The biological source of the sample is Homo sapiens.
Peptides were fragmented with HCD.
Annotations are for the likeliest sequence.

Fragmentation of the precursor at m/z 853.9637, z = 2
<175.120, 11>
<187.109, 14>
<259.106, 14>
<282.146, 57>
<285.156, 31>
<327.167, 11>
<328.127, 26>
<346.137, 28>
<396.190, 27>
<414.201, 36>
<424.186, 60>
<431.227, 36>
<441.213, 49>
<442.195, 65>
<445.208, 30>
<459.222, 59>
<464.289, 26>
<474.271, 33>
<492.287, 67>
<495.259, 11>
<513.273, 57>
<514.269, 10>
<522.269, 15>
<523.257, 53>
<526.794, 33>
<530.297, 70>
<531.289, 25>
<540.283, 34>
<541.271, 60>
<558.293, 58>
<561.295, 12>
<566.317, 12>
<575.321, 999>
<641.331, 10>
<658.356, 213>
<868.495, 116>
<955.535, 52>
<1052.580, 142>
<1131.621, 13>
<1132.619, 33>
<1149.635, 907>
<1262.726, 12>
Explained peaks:
y_1 +R	175.120
y_4 +PTT	474.271
y_6 +PS	658.356
y_8 +PI	868.495
y_9 +S	955.535
y_10 +P	1052.580
y_10^2	526.794
y_11 +P	1149.635
y_11^2	575.321
y_12 +L	1262.726
b_2 +VS	187.109
b_5 +SNG	445.208
b_6 +L	558.293
y_6-17	641.331
y_11-18	1131.621
y_11-18^2	566.317
b_6-18	540.283
b_6-17	541.271
a_6	530.297
SNG internal	259.106
PPS internal	282.146
NGL internal	285.156
SSNG internal	346.137
PPSPI internal	492.287
Candidate sequences:
* VSSNGLPPSPIPSPTTR | confident, 99%
Calculated mass: 1705.8999 Da | Error: +7.6 ppm | Observed mass: 1705.913 Da | Residues the ladder does not order: V1-S2, S3-G5, P10-I11, P12-S13, P14-T16